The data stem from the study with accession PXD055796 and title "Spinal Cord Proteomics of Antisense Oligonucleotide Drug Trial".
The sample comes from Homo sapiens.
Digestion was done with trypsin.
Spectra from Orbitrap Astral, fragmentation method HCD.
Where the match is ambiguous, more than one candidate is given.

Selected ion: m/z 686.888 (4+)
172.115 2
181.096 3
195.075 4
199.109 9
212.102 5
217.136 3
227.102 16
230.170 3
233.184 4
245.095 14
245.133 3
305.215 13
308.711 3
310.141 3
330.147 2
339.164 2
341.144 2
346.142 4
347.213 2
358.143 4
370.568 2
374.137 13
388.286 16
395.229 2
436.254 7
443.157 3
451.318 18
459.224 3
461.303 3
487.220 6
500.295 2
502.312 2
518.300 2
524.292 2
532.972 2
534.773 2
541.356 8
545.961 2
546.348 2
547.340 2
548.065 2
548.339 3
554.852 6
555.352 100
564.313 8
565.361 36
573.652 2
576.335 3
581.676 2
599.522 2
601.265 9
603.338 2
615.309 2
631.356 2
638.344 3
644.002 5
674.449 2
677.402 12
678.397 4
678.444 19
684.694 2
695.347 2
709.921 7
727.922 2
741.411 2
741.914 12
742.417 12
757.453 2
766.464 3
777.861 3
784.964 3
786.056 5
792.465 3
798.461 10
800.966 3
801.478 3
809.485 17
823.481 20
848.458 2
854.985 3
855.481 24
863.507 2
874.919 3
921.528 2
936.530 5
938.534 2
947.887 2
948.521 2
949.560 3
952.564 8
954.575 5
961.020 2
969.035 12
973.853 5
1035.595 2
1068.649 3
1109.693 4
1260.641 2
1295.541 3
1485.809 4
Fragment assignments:
int. PE-28	199.109
int. NP	212.102
int. ML-28	217.136
int. PE	227.102
int. PM[+15.9949]	245.095
int. ML	245.133
cleaved tag	305.215
int. NPE	341.144
int. PEM	358.143
int. PM[+15.9949]E	374.137
b1	436.254
y1	451.318
int. PM[+15.9949]EI	487.220
y6^2	518.300
b4-18^2	546.348
y2-17	548.339
b4^2	555.352
b2	564.313
y2	565.361
int. PM[+15.9949]EIN	601.265
int. QLK[+304.2071]	674.449
b3	677.402
y3	678.444
b7^2	741.914
b7^2+i	742.417
y4-17	792.465
b8^2	798.461
y4	809.485
b9^2	855.481
y5	938.534
y6	1035.595
b4	1109.693
Peptide: [+304.2071]-MQLK[+304.2071]PM[+15.9949]EINPEMLNK[+304.2071], probability 99%
Explained intensity: 62%; Cleavages seen: 12 of 14; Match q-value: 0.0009; Protein: Ubiquitin carboxyl-terminal hydrolase isozyme L1 (UCHL1, P09936); Protein positions: 1-15; Species: Homo sapiens; Stretches of unproven order: P5-E7